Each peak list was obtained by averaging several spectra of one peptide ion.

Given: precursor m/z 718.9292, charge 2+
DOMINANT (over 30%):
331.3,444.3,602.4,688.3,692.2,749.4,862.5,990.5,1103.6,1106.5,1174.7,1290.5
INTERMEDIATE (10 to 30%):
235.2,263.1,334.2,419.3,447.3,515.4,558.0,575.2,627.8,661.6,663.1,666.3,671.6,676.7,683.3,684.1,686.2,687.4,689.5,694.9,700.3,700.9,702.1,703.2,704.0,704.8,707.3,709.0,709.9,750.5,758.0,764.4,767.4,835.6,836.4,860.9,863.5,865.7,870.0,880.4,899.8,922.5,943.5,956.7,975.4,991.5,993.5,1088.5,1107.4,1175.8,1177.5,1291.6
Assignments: 331.3 is y3; 444.3 is y4; 515.4 is y5; 602.4 is y6; 749.4 is y7; 862.5 is y8; 990.5 is y9; 1103.6 is y10; 1174.7 is y11; 263.1 is b2; 334.2 is b3; 447.3 is b4; 575.2 is b5; 688.3 is b6; 835.6 is b7; 922.5 is b8; 993.5 is b9; 1106.5 is b10; 1177.5 is b11; 1290.5 is b12; 975.4 is b9-H2O; 1088.5 is b10-H2O; 235.2 is a2; 419.3 is a4; 750.5 is y7 M+1; 836.4 is b7 M+1; 863.5 is y8 M+1; 991.5 is y9 M+1; 1107.4 is b10 M+1; 1175.8 is y11 M+1; 1291.6 is b12 M+1
Ranked matches:
1) YVALQLFSAIAIK (prob. 99%)
Elemental formula: C70H113N15O17
Bond coverage: 11 of 12
Species: Schizosaccharomyces pombe
Stretches of unproven order: Y1-V2

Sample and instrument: Derived from Schizosaccharomyces pombe. Fragmentation = CID. MS2 resolution: low (0.5 m/z tolerance).